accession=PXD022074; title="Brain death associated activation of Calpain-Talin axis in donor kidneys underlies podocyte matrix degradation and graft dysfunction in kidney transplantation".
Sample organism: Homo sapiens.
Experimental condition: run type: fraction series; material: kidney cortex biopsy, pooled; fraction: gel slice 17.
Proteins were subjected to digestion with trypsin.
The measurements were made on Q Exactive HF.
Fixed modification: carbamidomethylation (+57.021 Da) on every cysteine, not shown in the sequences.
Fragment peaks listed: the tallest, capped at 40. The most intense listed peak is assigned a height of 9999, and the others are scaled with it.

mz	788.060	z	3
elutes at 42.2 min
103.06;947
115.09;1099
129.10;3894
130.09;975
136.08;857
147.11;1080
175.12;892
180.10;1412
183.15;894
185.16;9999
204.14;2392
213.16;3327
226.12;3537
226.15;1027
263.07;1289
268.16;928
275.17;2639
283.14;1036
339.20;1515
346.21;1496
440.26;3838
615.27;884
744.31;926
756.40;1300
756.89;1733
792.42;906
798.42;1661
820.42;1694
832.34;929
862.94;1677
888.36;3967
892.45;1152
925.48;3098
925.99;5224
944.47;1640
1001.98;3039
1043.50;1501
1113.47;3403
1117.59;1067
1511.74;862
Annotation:
- 147.11: y1
- 204.14: y2
- 275.17: y3
- 346.21: y4
- 798.42: y15++
- 862.94: y16++
- 944.47: y17++
- 1001.98: y18++
- 213.16: b2
- 129.10: y1-H2O
- 130.09: y1-NH3
- 185.16: a2
- 136.08: Imm-Y
Candidates:
  VIM[+15.9949]DYESLEKANHEEVLAAGK 0.90
Formula: C102H164N26O36S
Theoretical neutral mass: 2361.1522 Da
Intensity explained: 42%
Protein: Purine nucleoside phosphorylase (PNP, P00491)
Protein positions: 245-265
Protein's organism: Homo sapiens
Order taken from the database: V1-I2, S7-L17